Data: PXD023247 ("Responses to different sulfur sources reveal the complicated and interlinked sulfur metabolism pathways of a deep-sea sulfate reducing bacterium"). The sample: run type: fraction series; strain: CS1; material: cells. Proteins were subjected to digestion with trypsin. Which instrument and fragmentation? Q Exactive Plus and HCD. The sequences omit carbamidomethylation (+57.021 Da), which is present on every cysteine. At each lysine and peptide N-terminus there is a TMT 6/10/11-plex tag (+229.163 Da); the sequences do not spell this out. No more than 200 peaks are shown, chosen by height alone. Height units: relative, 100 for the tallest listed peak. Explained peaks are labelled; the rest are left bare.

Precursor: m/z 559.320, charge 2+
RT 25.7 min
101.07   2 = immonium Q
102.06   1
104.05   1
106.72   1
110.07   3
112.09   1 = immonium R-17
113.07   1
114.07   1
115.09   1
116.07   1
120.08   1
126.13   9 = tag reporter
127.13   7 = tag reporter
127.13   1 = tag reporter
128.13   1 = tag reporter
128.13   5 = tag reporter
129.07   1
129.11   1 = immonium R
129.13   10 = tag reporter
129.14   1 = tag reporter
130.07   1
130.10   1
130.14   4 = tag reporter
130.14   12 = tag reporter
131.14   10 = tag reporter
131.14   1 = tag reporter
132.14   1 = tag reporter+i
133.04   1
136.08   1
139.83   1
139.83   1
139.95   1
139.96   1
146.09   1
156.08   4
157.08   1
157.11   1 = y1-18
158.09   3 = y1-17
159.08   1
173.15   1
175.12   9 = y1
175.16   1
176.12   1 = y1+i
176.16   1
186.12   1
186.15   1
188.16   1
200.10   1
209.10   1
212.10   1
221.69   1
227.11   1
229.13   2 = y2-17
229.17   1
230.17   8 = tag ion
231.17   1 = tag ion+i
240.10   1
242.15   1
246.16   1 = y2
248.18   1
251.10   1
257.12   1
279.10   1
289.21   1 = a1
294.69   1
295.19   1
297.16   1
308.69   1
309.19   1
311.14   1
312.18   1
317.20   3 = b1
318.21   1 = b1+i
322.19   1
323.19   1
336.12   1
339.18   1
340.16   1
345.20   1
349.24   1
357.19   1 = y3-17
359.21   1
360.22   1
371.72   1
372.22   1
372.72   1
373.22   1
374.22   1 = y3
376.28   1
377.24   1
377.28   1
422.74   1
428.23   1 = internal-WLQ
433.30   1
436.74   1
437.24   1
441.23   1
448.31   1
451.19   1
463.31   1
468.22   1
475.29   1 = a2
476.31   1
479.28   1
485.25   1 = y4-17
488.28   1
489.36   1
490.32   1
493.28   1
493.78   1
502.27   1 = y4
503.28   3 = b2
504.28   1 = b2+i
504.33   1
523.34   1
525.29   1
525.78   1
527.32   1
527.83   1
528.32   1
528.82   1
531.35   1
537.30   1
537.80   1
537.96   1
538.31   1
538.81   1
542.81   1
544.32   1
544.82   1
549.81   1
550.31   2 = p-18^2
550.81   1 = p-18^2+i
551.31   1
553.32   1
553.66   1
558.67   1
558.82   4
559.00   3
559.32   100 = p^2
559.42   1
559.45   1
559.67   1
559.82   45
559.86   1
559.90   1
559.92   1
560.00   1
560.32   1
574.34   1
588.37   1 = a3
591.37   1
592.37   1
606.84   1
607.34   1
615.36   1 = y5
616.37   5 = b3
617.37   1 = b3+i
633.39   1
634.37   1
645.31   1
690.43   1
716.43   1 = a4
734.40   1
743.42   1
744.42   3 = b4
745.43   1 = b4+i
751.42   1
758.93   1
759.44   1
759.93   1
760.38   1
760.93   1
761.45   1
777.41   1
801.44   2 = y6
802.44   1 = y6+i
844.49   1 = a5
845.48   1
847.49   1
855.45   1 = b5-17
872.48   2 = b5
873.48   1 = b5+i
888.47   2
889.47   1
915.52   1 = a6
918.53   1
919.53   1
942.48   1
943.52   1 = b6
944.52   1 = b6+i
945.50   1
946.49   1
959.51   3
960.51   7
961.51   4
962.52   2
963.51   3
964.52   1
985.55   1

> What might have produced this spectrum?
SWLQQAR, almost certain

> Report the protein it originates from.
Permease (E8L03_05935, A0ABX6ND19), residues 145 to 151 (shared; other genes: 1).

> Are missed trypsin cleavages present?
There are none.

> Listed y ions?
y1, y2, y3, y4, y5 and y6.